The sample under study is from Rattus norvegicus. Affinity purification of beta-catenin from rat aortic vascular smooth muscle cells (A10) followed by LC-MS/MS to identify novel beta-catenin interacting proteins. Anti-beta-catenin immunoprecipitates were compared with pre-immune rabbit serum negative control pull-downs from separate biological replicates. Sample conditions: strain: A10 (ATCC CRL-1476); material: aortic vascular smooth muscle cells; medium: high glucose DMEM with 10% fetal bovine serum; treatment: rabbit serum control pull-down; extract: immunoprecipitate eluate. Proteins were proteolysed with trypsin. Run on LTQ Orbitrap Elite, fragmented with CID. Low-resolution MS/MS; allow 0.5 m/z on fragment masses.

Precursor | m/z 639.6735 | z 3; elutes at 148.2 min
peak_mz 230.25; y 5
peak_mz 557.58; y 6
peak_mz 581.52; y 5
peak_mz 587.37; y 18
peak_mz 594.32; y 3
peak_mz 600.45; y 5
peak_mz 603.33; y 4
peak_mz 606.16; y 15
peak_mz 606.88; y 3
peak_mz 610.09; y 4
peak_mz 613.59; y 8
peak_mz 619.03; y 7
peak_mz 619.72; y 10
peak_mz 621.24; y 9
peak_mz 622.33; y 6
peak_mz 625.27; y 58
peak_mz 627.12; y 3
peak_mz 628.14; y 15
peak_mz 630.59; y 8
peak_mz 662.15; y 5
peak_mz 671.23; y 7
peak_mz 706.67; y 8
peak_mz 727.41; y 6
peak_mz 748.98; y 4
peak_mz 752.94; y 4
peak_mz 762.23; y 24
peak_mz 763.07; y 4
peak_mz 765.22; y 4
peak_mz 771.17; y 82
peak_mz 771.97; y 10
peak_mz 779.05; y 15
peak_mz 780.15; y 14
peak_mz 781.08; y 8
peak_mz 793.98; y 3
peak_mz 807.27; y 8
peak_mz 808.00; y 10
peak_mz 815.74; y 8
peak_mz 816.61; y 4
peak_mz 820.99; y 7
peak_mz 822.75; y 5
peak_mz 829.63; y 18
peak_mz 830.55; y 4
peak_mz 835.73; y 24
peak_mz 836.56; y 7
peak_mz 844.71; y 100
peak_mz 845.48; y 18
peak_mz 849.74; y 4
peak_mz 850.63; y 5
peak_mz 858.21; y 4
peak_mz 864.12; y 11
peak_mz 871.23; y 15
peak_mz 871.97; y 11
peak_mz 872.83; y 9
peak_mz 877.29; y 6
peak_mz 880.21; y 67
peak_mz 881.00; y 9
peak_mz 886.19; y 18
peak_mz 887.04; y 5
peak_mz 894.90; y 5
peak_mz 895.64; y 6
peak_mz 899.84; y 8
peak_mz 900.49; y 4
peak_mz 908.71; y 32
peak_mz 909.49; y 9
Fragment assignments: y12²⁺ 727.41, y13²⁺ 771.17, y14²⁺ 844.71, y15²⁺ 880.21, y16²⁺ 908.71, b3 230.25, b14²⁺ 779.05, b15²⁺ 829.63, b16²⁺ 886.19
Leading candidate: TGAFSIPVIQIVYETLK and a calcium ion in place of two protons (+37.947 Da), position not fixed by the fragments (90%)
Species: Rattus norvegicus